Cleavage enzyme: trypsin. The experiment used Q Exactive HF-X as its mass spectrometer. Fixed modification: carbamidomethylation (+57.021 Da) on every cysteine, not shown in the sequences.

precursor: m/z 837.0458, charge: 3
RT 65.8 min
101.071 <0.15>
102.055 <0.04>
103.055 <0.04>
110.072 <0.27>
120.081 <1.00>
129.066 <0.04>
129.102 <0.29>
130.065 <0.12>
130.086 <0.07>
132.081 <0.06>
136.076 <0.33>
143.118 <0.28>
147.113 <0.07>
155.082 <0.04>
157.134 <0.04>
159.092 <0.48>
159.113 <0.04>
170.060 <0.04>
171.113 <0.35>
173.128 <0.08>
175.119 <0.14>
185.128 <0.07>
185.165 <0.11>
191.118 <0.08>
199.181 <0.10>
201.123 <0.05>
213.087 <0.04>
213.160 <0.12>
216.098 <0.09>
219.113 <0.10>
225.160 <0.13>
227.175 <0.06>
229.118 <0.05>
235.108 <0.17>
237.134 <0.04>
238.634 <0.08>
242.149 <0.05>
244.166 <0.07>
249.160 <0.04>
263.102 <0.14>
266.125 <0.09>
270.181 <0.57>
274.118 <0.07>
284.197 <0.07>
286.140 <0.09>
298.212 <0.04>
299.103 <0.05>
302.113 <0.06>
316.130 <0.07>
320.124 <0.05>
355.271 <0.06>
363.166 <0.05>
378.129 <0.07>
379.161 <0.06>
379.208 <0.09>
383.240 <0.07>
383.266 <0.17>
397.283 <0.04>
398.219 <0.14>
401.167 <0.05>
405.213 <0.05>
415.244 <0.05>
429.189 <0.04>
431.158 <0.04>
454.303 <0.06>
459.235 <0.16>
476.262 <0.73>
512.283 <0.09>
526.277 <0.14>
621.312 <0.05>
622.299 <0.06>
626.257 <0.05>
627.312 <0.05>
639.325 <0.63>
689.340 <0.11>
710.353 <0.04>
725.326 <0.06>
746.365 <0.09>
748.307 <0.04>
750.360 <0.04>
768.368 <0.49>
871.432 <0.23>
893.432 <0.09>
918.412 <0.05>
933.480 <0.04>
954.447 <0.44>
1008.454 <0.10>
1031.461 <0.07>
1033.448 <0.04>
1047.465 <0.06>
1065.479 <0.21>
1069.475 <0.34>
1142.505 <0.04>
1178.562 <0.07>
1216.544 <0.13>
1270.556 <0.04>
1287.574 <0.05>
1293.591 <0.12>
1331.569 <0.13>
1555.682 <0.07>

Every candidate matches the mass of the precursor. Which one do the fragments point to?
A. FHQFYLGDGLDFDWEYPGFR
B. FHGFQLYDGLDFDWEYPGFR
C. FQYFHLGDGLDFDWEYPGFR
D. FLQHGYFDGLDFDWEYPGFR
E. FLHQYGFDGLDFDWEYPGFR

E, i.e. FLHQYGFDGLDFDWEYPGFR.

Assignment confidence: 99%
Peaks accounted for: 101.07 -> imm Q | 102.06 -> imm E | 110.07 -> imm H | 120.08 -> imm F | 136.08 -> imm Y | 143.12 -> int. GL-CO | 155.08 -> int. PG | 159.09 -> imm W | 171.11 -> int. GL | 175.12 -> y_1 | 201.12 -> int. LD-CO | 229.12 -> int. LD | 235.11 -> int. FD-CO | 238.63 -> y_4^2 | 263.10 -> int. FD | 266.13 -> int. HQ | 274.12 -> int. DW-CO | 286.14 -> int. DGL | 302.11 -> int. DW | 316.13 -> int. WE | 320.12 -> int. GFD | 378.13 -> int. DFD | 379.21 -> y_3 | 398.22 -> b_3 | 401.17 -> int. DGLD | 429.19 -> int. HQY | 431.16 -> int. DWE | 459.24 -> y_4-NH3 | 476.26 -> y_4 | 526.28 -> b_4 | 622.30 -> y_5-NH3 | 639.33 -> y_5 | 689.34 -> b_5 | 746.37 -> b_6 | 750.36 -> y_6-H2O | 768.37 -> y_6 | 893.43 -> b_7 | 954.45 -> y_7 | 1008.45 -> b_8 | 1047.47 -> b_9-H2O | 1065.48 -> b_9 | 1069.48 -> y_8 | 1178.56 -> b_10 | 1216.54 -> y_9 | 1293.59 -> b_11 | 1331.57 -> y_10 | 1555.68 -> b_13